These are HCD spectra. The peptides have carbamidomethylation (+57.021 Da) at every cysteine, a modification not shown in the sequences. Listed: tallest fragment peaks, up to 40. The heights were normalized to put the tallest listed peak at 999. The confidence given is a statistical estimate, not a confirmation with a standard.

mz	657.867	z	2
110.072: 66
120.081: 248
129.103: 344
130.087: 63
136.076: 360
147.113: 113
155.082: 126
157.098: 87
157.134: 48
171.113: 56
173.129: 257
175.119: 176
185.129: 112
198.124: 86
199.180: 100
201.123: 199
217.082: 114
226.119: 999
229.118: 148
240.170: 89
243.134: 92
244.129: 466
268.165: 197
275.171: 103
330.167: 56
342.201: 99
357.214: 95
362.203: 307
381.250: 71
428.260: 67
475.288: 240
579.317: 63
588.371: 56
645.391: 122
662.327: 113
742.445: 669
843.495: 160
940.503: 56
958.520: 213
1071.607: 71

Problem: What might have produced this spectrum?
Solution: [Carbamyl]-SIIDTPGILSGAK
Reliability: 99%

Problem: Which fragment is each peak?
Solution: b2-H2O = 226.119; y8 = 742.445; b2 = 244.129; y1-H2O = 129.103; y4 = 362.203; y5 = 475.288; y10 = 958.520; y2-NH3 = 201.123; internal-PGI = 268.165; y9 = 843.495; internal-ID = 229.118; internal-PG = 155.082; y7 = 645.391; internal-DT = 217.082; y1 = 147.113; y3 = 275.171; internal-IID = 342.201; b3 = 357.214; internal-PGIL = 381.250; y11 = 1071.607; y1-NH3 = 130.087; internal-GI = 171.113; internal-IDT = 330.167; y10-H2O = 940.503; y6 = 588.371

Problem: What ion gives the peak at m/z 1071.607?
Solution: For m/z 1071.607, the assignment is y11: the last 11 residues (IDTPGILSGAK), charge 1+.

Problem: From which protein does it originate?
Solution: EH domain-containing protein 2 (EHD2, Q9NZN4), residues 150 to 162.

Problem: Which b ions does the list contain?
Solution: b2 and b3.